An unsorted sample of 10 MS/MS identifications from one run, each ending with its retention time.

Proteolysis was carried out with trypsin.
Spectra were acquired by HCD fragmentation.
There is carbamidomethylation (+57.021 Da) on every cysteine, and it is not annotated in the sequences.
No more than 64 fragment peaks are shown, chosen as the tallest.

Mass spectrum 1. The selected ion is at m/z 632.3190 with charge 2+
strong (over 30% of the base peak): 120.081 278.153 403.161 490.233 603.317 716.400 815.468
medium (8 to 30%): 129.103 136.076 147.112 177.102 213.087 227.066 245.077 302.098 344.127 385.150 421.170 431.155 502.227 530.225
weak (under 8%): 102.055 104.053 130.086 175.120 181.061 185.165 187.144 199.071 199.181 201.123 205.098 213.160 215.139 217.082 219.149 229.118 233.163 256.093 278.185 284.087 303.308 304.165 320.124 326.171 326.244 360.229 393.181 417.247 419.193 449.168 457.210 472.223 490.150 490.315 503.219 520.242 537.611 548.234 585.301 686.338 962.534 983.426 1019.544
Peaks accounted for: y1 +K at 147.112, y2 +M at 278.153, y3 +D at 393.181, y4 +P at 490.233, y5 +L at 603.317, y6 +I at 716.400, y7 +V at 815.468, y8 +F at 962.534, b2 +ED at 245.077, b3 +G at 302.098, b4 +F at 449.168, b5 +V at 548.234, y1-H2O at 129.103, y1-NH3 at 130.086, y4-H2O at 472.223, y5-H2O at 585.301, b2-H2O at 227.066, b3-H2O at 284.087, b4-H2O at 431.155, b5-H2O at 530.225, a1 at 102.055, a2 at 217.082, a4 at 421.170, a5 at 520.242, int(GF-CO) at 177.102, int(VI-CO) at 185.165, int(GF) at 205.098, int(PD) at 213.087, int(VI) at 213.160, int(GFV) at 304.165, int(DGF) at 320.124, int(LPD) at 326.171, int(VIL) at 326.244, int(PDM) at 344.127, int(FVI) at 360.229, int(GFVI) at 417.247, int(DGFV) at 419.193, int(LPDM) at 457.210, imm M at 104.053, imm F at 120.081
Best hit: EDGFVILPDMK, firm, 99%
Recorded at 107.6 min

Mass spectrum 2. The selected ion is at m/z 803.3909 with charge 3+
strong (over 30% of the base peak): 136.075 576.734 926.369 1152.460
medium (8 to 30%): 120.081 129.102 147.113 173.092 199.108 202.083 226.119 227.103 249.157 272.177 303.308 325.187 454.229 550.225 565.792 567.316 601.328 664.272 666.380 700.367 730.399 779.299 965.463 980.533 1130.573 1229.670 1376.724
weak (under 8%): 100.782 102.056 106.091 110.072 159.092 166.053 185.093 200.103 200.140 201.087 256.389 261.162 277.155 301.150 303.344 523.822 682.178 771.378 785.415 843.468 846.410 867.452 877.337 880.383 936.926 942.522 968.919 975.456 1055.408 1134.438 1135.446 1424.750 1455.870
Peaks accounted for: y1 +K at 147.113, y5 at 550.225, y6 +N at 664.272, y7 +D at 779.299, y8 +F at 926.369, y9 +E at 1055.408, y10 +P at 1152.460, y10^2 at 576.734, b2 +YL at 277.155, b5 +PQV at 601.328, b8 +EIV at 942.522, y1-H2O at 129.102, a2 at 249.157, int(PE-CO) at 199.108, int(SN) at 202.083, int(PQ) at 226.119, int(PE) at 227.103, int(VSN) at 301.150, int(PQV) at 325.187, int(PQVE) at 454.229, int(PQVEI) at 567.316, int(PQVEIV) at 666.380, imm E at 102.056, imm F at 120.081, imm Y at 136.075
Best hit: YLPQVEIVSNLPEFDNGGCEK, firm, 99%
Recorded at 117.4 min

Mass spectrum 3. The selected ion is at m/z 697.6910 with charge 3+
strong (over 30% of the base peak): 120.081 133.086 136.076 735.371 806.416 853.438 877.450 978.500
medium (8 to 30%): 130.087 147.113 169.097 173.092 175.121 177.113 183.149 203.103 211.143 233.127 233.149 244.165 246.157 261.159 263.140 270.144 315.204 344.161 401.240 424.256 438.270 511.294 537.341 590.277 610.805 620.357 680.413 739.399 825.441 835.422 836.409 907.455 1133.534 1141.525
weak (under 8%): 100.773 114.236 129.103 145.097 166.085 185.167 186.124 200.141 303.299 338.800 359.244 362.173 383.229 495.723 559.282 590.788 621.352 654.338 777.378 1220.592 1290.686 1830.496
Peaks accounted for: y1 +R at 175.121, y2 +A at 246.157, y3 +L at 359.244, y5 +NF at 620.357, y6 +D at 735.371, y7 +A at 806.416, y8 +A at 877.450, y9 +T at 978.500, b2 +LP at 211.143, b4 +IN at 438.270, b5 +V at 537.341, b7 +SD at 739.399, b8 +N at 853.438, y11-H2O at 1220.592, y11-H2O^2 at 610.805, b8-H2O at 835.422, b8-NH3 at 836.409, a2 at 183.149, a8 at 825.441, int(TA-CO) at 145.097, int(TA) at 173.092, int(FL) at 261.159, int(PYT-H2O) at 344.161, int(PYT) at 362.173, int(PINV) at 424.256, imm F at 120.081, imm Y at 136.076
Best hit: LPINVSDNPYTAADNFLAR, firm, 99%
Recorded at 116.1 min

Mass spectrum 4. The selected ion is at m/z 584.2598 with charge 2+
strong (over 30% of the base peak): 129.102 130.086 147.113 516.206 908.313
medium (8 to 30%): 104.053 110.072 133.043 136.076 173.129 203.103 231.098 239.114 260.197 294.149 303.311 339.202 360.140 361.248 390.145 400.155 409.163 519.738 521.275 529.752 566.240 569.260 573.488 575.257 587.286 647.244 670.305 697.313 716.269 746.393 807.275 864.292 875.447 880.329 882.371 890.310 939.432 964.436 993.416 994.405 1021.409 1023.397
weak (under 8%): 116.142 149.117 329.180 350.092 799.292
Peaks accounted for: y1 +K at 147.113, y2 +L at 260.197, y3 +T at 361.248, y4 +C at 521.275, y7 +DDM at 882.371, y8^2 +R at 519.738, b4 at 516.206, b5 +M at 647.244, b6 +C at 807.275, b7 +T at 908.313, b8 +L at 1021.409, y1-H2O at 129.102, y1-NH3 at 130.086, b7-H2O at 890.310, a7 at 880.329, a8 at 993.416, precursor-H2O^2 at 575.257, imm M at 104.053, imm C(cam) at 133.043
Best hit: ERDDMCTLK, firm, 99%
Recorded at 33.9 min

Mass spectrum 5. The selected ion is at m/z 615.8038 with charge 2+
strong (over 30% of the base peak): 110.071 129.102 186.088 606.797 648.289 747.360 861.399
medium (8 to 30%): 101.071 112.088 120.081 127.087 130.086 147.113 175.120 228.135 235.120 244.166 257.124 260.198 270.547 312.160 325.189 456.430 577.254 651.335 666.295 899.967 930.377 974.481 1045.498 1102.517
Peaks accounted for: y1 +R at 175.120, y4 +NCQ at 577.254, y5 +A at 648.289, y6 +V at 747.360, y7 +N at 861.399, y8 +I at 974.481, b2 +QG at 186.088, b3 +A at 257.124, a1 at 101.071, precursor-H2O^2 at 606.797, int(IN) at 228.135, imm R-NH3 at 112.088
Best hit: QGAINVANCQR, firm, 99%
Recorded at 40.5 min

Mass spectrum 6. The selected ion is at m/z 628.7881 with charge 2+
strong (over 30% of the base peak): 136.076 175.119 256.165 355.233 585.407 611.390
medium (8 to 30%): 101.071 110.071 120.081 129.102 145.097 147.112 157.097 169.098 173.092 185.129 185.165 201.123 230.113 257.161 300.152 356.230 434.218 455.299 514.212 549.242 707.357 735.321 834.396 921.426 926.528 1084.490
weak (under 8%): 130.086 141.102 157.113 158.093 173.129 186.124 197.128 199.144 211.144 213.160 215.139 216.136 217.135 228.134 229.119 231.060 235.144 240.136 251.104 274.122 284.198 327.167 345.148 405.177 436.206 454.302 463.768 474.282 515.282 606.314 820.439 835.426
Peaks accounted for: y1 +R at 175.119, y3 +VC at 434.218, y4 +D at 549.242, y5 +W at 735.321, y6 +V at 834.396, y7 +S at 921.426, y8 +Y at 1084.490, b2 +TA at 173.092, y1-NH3 at 158.093, b4-H2O at 405.177, a2 at 145.097, imm Y at 136.076
Best hit: TAYSVWDVCR, firm, 99%
Recorded at 82.2 min

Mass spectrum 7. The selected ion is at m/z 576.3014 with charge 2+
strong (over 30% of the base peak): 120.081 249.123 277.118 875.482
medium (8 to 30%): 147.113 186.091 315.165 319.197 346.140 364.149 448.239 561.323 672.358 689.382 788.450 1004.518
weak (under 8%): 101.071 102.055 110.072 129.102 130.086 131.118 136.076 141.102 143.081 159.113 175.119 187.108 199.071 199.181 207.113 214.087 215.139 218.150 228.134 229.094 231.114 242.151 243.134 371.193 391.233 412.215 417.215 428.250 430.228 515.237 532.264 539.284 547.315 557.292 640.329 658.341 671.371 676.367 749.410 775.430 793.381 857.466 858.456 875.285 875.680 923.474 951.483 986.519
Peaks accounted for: y1 +K at 147.113, y2 +A at 218.150, y3 +T at 319.197, y4 +E at 448.239, y5 +L at 561.323, y6 +Q at 689.382, y7 +V at 788.450, y8 +S at 875.482, y9 +E at 1004.518, b2 +FE at 277.118, b3 +S at 364.149, y1-H2O at 129.102, y1-NH3 at 130.086, y4-H2O at 430.228, y6-H2O at 671.371, y6-NH3 at 672.358, y8-H2O at 857.466, y8-NH3 at 858.456, y9-H2O at 986.519, b3-H2O at 346.140, a2 at 249.123, int(SV-CO) at 159.113, int(SV) at 187.108, int(LE-CO) at 215.139, int(VQ) at 228.134, int(QL) at 242.151, int(LE) at 243.134, int(SVQ) at 315.165, int(QLE) at 371.193, int(SVQL) at 428.250, imm Q at 101.071, imm E at 102.055, imm F at 120.081
Best hit: FESVQLETAK, firm, 99%
Recorded at 62.5 min

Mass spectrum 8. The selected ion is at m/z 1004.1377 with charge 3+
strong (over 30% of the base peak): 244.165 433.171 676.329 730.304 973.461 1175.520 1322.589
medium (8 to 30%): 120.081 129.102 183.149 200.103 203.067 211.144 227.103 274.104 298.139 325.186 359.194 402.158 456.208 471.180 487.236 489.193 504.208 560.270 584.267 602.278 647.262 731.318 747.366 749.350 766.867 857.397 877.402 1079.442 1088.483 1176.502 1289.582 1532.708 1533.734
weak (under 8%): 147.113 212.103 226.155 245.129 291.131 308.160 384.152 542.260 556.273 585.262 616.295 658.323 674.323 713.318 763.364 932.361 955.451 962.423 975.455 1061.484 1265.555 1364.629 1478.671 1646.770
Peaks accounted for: y1 +K at 147.113, y2 +P at 244.165, y3 +D at 359.194, y6 +PGY at 676.329, y7 +A at 747.366, y9 +PE at 973.461, y9^2 at 487.236, y10 +D at 1088.483, y11 +S at 1175.520, y12 +F at 1322.589, y14 +PI at 1532.708, y14^2 at 766.867, y15 +N at 1646.770, b2 +SD at 203.067, b3 +A at 274.104, b4 +Q at 402.158, b5 +S at 489.193, b6 +I at 602.278, b7 +F at 749.350, b13 at 1265.555, b14 +V at 1364.629, b15 +N at 1478.671, y1-H2O at 129.102, y2-H2O at 226.155, y6-H2O at 658.323, y9-H2O at 955.451, b4-H2O at 384.152, b5-H2O at 471.180, b6-H2O at 584.267, b10-H2O at 962.423, b11-H2O at 1061.484, int(PI-CO) at 183.149, int(AQ) at 200.103, int(PI) at 211.144, int(NP) at 212.103, int(PE) at 227.103, int(PEA) at 298.139, int(NPI) at 325.186, int(PGYD) at 433.171, int(PIFSD) at 560.270, imm F at 120.081
Best hit: SDAQSIFSSGVEGVNPIFSDPEAPGYDPK, firm, 99%
Recorded at 125.6 min

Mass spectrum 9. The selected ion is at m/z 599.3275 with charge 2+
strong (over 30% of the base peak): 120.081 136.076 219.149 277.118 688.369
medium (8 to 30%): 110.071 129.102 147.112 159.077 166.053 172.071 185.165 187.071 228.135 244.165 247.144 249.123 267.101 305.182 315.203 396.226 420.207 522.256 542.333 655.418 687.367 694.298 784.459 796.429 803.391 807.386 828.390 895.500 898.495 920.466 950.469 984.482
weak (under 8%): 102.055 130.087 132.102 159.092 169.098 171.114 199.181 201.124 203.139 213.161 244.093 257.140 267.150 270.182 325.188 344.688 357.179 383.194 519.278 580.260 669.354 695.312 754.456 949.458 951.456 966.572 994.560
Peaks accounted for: y1 +K at 147.112, y2 +P at 244.165, y3 +A at 315.203, y6 +GAV at 542.333, y7 +L at 655.418, y8 +E at 784.459, y9 +N at 898.495, b2 +DA at 187.071, y1-H2O at 129.102, y1-NH3 at 130.087, y10-NH3 at 994.560, a2 at 159.077, imm E at 102.055
Best hit: DALNELGAVAPK, firm, 99%
Recorded at 86.9 min

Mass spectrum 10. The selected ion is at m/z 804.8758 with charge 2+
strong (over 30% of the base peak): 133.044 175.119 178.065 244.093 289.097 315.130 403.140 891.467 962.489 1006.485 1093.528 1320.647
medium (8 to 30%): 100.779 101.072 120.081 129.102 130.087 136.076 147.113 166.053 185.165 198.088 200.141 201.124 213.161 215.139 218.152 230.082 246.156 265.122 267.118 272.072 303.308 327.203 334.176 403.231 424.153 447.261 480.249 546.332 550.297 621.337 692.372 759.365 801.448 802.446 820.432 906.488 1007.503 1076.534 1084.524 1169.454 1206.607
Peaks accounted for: y1 +R at 175.119, y3 +LD at 403.231, y4 +F at 550.297, y5 +A at 621.337, y6 +A at 692.372, y7 +Q at 820.432, y8 +A at 891.467, y10 +SD at 1093.528, y11 +L at 1206.607, y12 +N at 1320.647, b2 +CQ at 289.097, b3 +N at 403.140, b2-NH3 at 272.072, a1 at 133.044, int(LS) at 201.124, int(DAQ) at 315.130, imm Q at 101.072, imm F at 120.081
Best hit: CQNLSDAQAAFLDR, firm, 99%
Recorded at 83.2 min